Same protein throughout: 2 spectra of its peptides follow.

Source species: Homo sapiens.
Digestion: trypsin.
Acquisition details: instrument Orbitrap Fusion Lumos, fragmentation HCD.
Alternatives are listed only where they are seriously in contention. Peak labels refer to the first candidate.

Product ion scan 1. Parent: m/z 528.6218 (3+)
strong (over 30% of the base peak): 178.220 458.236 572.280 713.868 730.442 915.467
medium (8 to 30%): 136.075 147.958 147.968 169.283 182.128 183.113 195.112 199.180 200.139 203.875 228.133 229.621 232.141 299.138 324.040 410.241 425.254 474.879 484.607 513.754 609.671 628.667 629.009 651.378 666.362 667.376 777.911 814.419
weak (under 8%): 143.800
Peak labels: y_4 = 458.236; y_5 = 572.280; y_7 = 915.467; a_2 = 200.139; y_4 2+ = 229.621; y_2 = 232.141; y_8-NH3 2+ = 513.754; b_6-H2O = 651.378; y_6 = 814.419; b_4-H2O = 410.241; b_2 = 228.133
Sequence: QVISLQTK(+114.04)NPEGR - 99%

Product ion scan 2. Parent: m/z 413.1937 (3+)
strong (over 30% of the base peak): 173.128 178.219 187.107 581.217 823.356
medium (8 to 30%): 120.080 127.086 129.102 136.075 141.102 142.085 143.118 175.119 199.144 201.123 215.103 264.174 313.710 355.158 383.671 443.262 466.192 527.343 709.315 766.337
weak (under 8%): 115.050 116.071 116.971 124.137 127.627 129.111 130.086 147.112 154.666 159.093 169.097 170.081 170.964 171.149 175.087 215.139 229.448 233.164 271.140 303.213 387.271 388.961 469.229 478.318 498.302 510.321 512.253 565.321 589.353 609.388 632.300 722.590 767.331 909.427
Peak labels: a_2 = 187.107; y_4 = 581.217; y_5 = 823.356; y_1 = 175.119; y_3 = 466.192; b_2 = 215.103; int. SLK(+114.04) = 443.262
Sequence: DVSLK(+114.04)DC(+57.02)MR - 98%

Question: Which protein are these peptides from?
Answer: DNA mismatch repair protein Msh6 (MSH6, P52701).

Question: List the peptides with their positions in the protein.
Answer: QVISLQTKNPEGR (889-901), DVSLKDCMR (1026-1034).

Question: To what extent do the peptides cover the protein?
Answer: 22 of 1360 residues (2%).